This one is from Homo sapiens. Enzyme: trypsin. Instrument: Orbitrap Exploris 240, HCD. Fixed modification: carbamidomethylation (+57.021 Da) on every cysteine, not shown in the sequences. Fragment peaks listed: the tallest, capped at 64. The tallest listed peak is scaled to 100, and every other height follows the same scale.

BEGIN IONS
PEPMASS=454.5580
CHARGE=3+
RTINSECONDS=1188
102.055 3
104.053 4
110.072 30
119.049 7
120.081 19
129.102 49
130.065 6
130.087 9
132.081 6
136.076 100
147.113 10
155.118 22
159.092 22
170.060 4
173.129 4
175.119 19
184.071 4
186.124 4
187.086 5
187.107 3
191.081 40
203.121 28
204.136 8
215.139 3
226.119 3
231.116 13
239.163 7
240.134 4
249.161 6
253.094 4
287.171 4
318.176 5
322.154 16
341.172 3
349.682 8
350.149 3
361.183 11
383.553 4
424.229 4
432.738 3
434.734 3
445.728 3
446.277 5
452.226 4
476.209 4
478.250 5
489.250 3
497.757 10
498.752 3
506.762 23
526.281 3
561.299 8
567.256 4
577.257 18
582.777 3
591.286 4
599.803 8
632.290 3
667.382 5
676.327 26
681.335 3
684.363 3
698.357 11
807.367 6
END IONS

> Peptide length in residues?
Residues: 12.

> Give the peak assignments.
110.07: imm. H, 129.10: y1-18, 130.09: y1-17, 136.08: imm. Y, 147.11: y1, 159.09: imm. W, 186.12: y2-18, 187.11: y2-17, 204.14: y2, 253.09: HD internal, 318.18: y3, 322.15: a2, 341.17: y6-17^2+, 349.68: y6^2+, 350.15: b2, 434.73: y8^2+, 446.28: y4, 478.25: y9^2+, 497.76: y10-18^2+, 506.76: y10^2+, 561.30: y5, 591.29: y11-17^2+, 599.80: y11^2+, 681.34: y6-17, 698.36: y6

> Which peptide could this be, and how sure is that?
YWGSGLHDKNGK (prob. 99%)

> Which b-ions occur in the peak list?
b2.

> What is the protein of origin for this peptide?
Serine/threonine-protein kinase VRK1 (VRK1, Q99986), residues 113 to 124.